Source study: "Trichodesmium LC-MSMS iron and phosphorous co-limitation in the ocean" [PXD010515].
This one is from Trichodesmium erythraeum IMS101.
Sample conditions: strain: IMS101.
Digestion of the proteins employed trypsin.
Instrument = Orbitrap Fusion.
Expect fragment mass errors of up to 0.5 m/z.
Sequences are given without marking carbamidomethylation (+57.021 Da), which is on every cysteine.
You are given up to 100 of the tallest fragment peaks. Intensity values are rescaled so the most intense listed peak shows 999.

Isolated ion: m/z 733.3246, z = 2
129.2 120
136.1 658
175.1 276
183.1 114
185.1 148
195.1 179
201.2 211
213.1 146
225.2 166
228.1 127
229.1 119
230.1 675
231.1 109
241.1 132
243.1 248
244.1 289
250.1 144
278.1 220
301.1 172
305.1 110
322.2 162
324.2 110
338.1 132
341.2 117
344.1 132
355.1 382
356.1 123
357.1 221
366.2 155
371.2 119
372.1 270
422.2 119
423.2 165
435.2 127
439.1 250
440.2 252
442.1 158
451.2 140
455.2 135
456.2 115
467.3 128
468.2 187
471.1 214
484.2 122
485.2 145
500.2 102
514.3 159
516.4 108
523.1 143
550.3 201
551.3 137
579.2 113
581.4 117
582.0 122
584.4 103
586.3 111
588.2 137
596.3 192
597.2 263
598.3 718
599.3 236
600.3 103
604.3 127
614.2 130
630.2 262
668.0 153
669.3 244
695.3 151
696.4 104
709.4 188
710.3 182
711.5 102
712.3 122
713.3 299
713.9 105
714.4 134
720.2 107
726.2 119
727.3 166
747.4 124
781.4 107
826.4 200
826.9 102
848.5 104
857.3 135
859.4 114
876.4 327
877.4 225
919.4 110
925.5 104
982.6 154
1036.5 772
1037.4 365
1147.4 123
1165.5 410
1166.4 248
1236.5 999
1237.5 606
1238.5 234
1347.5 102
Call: TQAECYDYLFR
Conf.: 99%
Lower-ranked matches: none close
Chemical formula: C65H92N16O21S | Theoretical neutral mass: 1464.6344 Da | Precursor mass error: +0.2 ppm | Cleavages seen: 9 of 10 | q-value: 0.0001 | From protein: Methylthioribulose 1-phosphate dehydratase (Tery_4305, Q10WS4) | Organism: Trichodesmium erythraeum | Observed mass: 1464.635 Da
Assigned peaks: 175.1 (y1) | 322.2 (y2) | 435.2 (y3) | 598.3 (y4) | 713.3 (y5) | 357.1 (y5++) | 876.4 (y6) | 1036.5 (y7) | 1165.5 (y8) | 1236.5 (y9) | 230.1 (b2) | 301.1 (b3) | 305.1 (y2-NH3) | 859.4 (y6-NH3) | 1147.4 (y8-H2O) | 1347.5 (y10-NH3) | 213.1 (b2-NH3) | 136.1 (immonium Y) | 599.3 (y4 iso1) | 877.4 (y6 iso1) | 1037.4 (y7 iso1) | 1166.4 (y8 iso1) | 1237.5 (y9 iso1)